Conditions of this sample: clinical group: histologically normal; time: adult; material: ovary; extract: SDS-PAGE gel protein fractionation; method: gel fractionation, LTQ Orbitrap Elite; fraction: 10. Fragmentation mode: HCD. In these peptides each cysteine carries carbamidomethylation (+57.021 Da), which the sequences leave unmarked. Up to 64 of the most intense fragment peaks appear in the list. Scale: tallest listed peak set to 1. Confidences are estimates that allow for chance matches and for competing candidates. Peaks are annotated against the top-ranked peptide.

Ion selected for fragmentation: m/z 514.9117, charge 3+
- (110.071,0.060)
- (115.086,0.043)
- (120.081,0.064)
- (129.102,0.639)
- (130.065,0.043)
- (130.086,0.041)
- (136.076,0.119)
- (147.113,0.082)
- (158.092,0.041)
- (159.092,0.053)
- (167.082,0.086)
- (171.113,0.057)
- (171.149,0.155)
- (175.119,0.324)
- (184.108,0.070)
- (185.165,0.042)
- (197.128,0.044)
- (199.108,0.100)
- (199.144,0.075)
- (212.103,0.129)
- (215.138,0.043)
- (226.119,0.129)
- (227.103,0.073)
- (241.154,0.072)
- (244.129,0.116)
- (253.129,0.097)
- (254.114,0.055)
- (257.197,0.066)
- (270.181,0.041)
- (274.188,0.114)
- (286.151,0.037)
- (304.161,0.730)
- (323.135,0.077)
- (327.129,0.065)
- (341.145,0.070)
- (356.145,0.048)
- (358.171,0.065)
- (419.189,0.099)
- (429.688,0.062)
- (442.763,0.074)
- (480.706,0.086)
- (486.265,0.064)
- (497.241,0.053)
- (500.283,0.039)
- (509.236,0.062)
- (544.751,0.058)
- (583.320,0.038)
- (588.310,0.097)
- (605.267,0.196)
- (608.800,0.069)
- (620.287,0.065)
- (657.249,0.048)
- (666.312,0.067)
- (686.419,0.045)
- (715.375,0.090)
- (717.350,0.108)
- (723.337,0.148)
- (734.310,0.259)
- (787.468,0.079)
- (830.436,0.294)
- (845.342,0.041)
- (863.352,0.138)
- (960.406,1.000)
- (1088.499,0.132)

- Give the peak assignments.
  158.092,y(1)-NH3
159.092,imm. W
175.119,y(1)
184.108,a(2)
199.108,PE-CO internal
212.103,b(2)
227.103,PE internal
244.129,DK internal
257.197,KK internal
286.151,y(2)-H2O
304.161,y(2)
327.129,b(3)
356.145,PEE internal
358.171,NDK internal
419.189,y(3)
480.706,y(7)^2
486.265,NDKK internal
509.236,precursor-NH3^3
544.751,y(8)^2
583.320,b(5)
605.267,y(4)
608.800,y(9)^2
620.287,b(10)^2
657.249,PEEWD internal
666.312,y(10)^2
723.337,y(11)^2
734.310,y(5)
845.342,y(6)-H2O
863.352,y(6)
960.406,y(7)
1088.499,y(8)

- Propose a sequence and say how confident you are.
  PNDKKPEEWDER 99%